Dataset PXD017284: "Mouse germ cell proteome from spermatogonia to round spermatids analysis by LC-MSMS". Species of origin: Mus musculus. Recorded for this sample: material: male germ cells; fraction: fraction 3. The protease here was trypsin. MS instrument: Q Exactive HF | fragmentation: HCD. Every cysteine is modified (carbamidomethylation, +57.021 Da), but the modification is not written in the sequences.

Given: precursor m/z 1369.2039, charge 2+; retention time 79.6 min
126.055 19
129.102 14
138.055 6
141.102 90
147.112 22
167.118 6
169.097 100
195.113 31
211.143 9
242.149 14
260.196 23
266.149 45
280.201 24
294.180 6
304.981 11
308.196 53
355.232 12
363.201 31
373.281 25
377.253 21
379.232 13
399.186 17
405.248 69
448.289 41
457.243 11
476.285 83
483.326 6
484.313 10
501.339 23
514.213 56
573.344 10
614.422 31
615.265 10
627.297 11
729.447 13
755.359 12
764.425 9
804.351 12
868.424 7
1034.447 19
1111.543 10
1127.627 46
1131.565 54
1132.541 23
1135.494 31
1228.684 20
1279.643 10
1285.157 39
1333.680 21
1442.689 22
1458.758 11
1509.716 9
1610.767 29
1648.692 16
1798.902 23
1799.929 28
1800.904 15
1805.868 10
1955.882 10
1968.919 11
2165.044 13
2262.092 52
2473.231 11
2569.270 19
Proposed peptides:
* APPPLPPVYSMETETPTAEDIQLLK - 99%
Molecular formula: C124H197N27O40S | Calculated mass: 2736.3932 Da | Intensity explained: 77% | Cleavages seen: 17 of 24 | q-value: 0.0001 | From protein: Serine/threonine-protein phosphatase 2A 56 kDa regulatory subunit (Ppp2r5d, Q7TNL5) | Location: 517-541 | Species: Mus musculus | Order not shown by the fragments: P7-V8, S10-E12, T13-E14, P16-E19
Peak annotations:
y1+ +K	147.112
y2+ +L	260.196
y3+ +L	373.281
y4+ +Q	501.339
y5+ +I	614.422
y6+ +D	729.447
y10+	1127.627
y11+ +T	1228.684
y13+ +TE	1458.758
y16+ +SME	1805.868
y17+ +Y	1968.919
y19+ +PV	2165.044
y20+ +P	2262.092
y20++	1131.565
y23+ +PPL	2569.270
y23++	1285.157
y24++ +P	1333.680
b2+ +AP	169.097
b3+ +P	266.149
b4+ +P	363.201
b5+ +L	476.285
b6+ +P	573.344
b12+	1279.643
b14+ +TE	1509.716
b15+ +T	1610.767
y1-H2O+	129.102
y4-H2O+	483.326
y4-NH3+	484.313
a2+	141.102
a5+	448.289
internal PP-CO	167.118
internal PP	195.113
internal PL	211.143
internal IQ	242.149
internal PPV	294.180
internal PPL	308.196
internal IQL	355.232
internal PTAE	399.186
internal PPPL	405.248
internal PPVY	457.243
internal PTAED	514.213
internal PTAEDI	627.297